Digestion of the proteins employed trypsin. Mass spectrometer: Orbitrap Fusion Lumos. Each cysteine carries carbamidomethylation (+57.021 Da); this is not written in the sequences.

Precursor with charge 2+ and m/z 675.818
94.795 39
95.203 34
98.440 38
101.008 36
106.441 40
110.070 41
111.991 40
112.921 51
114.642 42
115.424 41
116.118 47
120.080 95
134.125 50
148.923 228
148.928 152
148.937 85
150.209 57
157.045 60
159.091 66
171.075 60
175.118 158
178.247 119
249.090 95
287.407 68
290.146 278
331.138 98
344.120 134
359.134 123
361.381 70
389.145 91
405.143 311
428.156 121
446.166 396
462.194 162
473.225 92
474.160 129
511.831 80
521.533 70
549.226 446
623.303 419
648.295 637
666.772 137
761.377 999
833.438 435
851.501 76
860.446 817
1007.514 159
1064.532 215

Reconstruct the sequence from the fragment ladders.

Precursor (2+) at m/z 675.818: neutral mass 1349.621 Da.

The y series goes from the C-terminus, and its starting value is water plus a proton (19.018):
y1 175.118: +156.100 = R
y2 290.146: +115.028 = D
y4 462.194: +172.048 = a gap that may be D + G (this step gives no order)
y5 549.226: +87.032 = S
y6 648.295: +99.069 = V
y7 761.377: +113.082 = L/I
y8 860.446: +99.069 = V
y9 1007.514: +147.068 = F
y10 1064.532: +57.018 = G
Between the last y ion and the whole peptide (MH+): 286.10 = an unresolved gap

Together the steps give <gap 286.10>GFVLVS<gap 172.048>DR, with each open stretch written as its mass. L is written for L/I.

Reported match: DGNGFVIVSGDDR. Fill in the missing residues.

The gap of 286.10 is DGN, calculated 286.091.
The gap of 172.048 is GD, calculated 172.048.
The peptide's calculated mass is 1349.621 Da.

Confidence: almost certain
Annotation: 175.118 = y1, 290.146 = y2, 462.194 = y4, 549.226 = y5, 648.295 = y6, 761.377 = y7, 860.446 = y8, 1007.514 = y9, 1064.532 = y10, 344.120 = b4, 474.160 = b5-NH3, 120.080 = imm F